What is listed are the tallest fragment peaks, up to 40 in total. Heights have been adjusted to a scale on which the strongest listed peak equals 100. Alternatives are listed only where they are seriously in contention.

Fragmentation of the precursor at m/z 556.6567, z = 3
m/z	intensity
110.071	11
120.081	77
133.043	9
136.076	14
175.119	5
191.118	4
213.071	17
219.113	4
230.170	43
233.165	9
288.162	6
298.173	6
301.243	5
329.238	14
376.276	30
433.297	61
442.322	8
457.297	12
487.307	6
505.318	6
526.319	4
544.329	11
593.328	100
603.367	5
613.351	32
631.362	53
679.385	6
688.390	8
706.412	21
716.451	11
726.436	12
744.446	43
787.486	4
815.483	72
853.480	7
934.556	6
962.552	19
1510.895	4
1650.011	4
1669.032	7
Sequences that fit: {"[TMT6plex]-VQSSIAFLC[Carbamidomethyl]GK[TMT6plex]": "99%"}
Chemical formula: C69[13C]8H128N16[15N]2O20S
Monoisotopic mass: 1666.9482 Da
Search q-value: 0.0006
Protein: Cation-independent mannose-6-phosphate receptor (IGF2R, P11717)
Protein positions: 126-136
Ion assignments:
376.276	y1 +K[TMT6plex]
433.297	y2 +G
593.328	y3 +C[Carbamidomethyl]
706.412	y4 +L
853.480	y5 +F
329.238	b1 +[TMT6plex]-V
457.297	b2 +Q
544.329	b3 +S
631.362	b4 +S
744.446	b5 +I
815.483	b6 +A
962.552	b7 +F
526.319	b3-H2O
613.351	b4-H2O
726.436	b5-H2O
301.243	a1
603.367	a4
716.451	a5
787.486	a6
934.556	a7
191.118	internal AF-CO
219.113	internal AF
120.081	immonium F
133.043	immonium C(cam)
230.170	cleaved tag

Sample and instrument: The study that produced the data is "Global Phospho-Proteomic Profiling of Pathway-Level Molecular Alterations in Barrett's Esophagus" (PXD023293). The sample under study is from Homo sapiens. Conditions of this sample: material: esophageal biopsy; multiplexed: Barrett's esophagus, paired adjacent normal and non-Barrett's control biopsies. The protease used was trypsin. These spectra were measured on Q Exactive HF-X. The software merged each recognised isotope cluster into one peak at charge 1.